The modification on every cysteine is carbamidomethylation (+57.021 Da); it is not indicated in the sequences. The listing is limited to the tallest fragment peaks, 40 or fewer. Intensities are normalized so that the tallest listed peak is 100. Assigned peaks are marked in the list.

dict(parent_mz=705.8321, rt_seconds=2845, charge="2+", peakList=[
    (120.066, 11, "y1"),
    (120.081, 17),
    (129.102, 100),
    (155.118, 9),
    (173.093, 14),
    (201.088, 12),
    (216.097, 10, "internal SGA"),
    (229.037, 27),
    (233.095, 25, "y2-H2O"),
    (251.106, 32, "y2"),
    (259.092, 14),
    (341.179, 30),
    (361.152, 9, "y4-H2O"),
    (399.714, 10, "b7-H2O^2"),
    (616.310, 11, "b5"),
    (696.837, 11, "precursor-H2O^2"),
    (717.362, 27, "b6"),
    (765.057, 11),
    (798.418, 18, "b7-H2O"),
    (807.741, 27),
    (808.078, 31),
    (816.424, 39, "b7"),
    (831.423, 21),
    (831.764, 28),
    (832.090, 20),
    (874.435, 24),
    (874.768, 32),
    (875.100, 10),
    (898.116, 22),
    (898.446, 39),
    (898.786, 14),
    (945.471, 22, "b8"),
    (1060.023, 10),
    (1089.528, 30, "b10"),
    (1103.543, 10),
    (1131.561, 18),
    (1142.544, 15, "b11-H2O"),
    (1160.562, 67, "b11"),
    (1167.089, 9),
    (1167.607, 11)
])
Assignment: KVCVETVESGAMT (secure, 99%)
PTMs: only the fixed ones
Elemental formula: C57H99N15O22S2
Precursor mass error: -2.4 ppm
Matched intensity: 38%
Backbone bonds with an ion: 7 of 12
Source protein: Isocitrate dehydrogenase [NADP], mitochondrial (IDH2, P48735)
Taxon: Homo sapiens
Neutral mass: 1409.650 Da
Order not shown by the fragments: K1-E5, S9-G10

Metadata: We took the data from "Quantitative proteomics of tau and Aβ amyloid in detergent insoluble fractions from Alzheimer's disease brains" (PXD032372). Biological source: Homo sapiens. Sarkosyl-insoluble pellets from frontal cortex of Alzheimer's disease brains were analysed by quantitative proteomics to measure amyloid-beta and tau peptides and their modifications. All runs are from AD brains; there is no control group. The sample: material: frontal cortex; clinical group: Alzheimer's disease. Proteolysis was carried out with Lys-N. Fragmentation: HCD; instrument: Orbitrap Eclipse.